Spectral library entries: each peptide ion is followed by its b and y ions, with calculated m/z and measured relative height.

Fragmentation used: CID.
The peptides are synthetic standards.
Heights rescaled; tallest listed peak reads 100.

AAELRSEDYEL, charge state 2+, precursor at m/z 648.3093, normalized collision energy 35
pic 261.14 / 3 y2; pic 272.12 / 1 b3; pic 385.21 / 1 b4; pic 424.21 / 3 y3; pic 436.71 / 1 b8++;
pic 512.75 / 1 y8++; pic 518.24 / 13 b9++; pic 539.23 / 4 y4; pic 541.31 / 10 b5; pic 577.27 / 8 y9++;
pic 582.76 / 100 b10++; pic 612.79 / 4 y10++; pic 628.34 / 5 b6; pic 755.31 / 5 y6; pic 757.38 / 10 b7;
pic 872.41 / 15 b8; pic 911.41 / 4 y7; pic 1024.49 / 3 y8; pic 1035.47 / 25 b9; pic 1153.54 / 1 y9;
pic 1164.52 / 12 b10

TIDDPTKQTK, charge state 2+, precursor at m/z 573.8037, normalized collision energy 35
pic 215.14 / 26 b2; pic 248.16 / 4 y2; pic 330.17 / 13 b3; pic 351.71 / 22 y6++; pic 376.22 / 5 y3;
pic 409.22 / 18 y7++; pic 445.19 / 28 b4; pic 466.74 / 72 y8++; pic 500.75 / 1 b9++; pic 504.31 / 4 y4;
pic 523.28 / 15 y9++; pic 542.25 / 5 b5; pic 605.36 / 4 y5; pic 643.29 / 3 b6; pic 702.41 / 100 y6;
pic 771.39 / 5 b7; pic 817.44 / 30 y7; pic 899.45 / 9 b8; pic 932.47 / 95 y8; pic 1000.49 / 12 b9

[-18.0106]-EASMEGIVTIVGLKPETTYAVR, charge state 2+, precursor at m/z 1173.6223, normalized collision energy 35
pic 401.15 / 7 b4; pic 508.29 / 2 y4; pic 530.19 / 8 b5; pic 587.21 / 26 b6; pic 609.34 / 2 y5;
pic 617.84 / 1 y11++; pic 667.38 / 2 y12++; pic 700.30 / 48 b7; pic 710.38 / 9 y6; pic 723.92 / 3 y13++;
pic 774.44 / 10 y14++; pic 799.37 / 19 b8; pic 823.98 / 10 y15++; pic 839.43 / 2 y7; pic 880.52 / 2 y16++;
pic 900.41 / 10 b9; pic 909.03 / 16 y17++; pic 919.98 / 2 b18++; pic 936.48 / 100 y8; pic 973.55 / 4 y18++;
pic 1013.50 / 1 b10; pic 1039.07 / 2 y19++; pic 1064.57 / 49 y9; pic 1082.59 / 4 y20++; pic 1112.57 / 5 b11;
pic 1177.66 / 2 y10; pic 1234.68 / 68 y11; pic 1282.67 / 1 b13; pic 1333.75 / 50 y12; pic 1446.83 / 12 y13;
pic 1547.88 / 24 y14; pic 1646.95 / 13 y15; pic 1760.03 / 1 y16; pic 1817.05 / 1 y17

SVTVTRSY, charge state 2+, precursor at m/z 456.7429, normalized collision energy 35
pic 182.08 / 6 y1; pic 187.11 / 28 b2; pic 269.11 / 13 y2; pic 288.16 / 12 b3; pic 363.69 / 26 y6++;
pic 366.21 / 2 b7++; pic 387.22 / 6 b4; pic 413.23 / 2 y7++; pic 425.21 / 12 y3; pic 488.27 / 4 b5;
pic 526.26 / 31 y4; pic 625.33 / 18 y5; pic 644.37 / 17 b6; pic 726.38 / 100 y6; pic 731.40 / 11 b7

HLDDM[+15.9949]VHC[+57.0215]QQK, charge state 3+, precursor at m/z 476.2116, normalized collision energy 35
pic 251.15 / 35 b2; pic 314.62 / 4 b5++; pic 350.66 / 26 y5++; pic 366.18 / 9 b3; pic 432.69 / 17 b7++;
pic 481.20 / 13 b4; pic 512.70 / 9 b8++; pic 531.23 / 26 y8++; pic 563.26 / 43 y4; pic 576.73 / 35 b9++;
pic 588.74 / 91 y9++; pic 628.24 / 17 b5; pic 640.76 / 57 b10++; pic 645.28 / 100 y10++; pic 700.32 / 30 y5;
pic 727.31 / 17 b6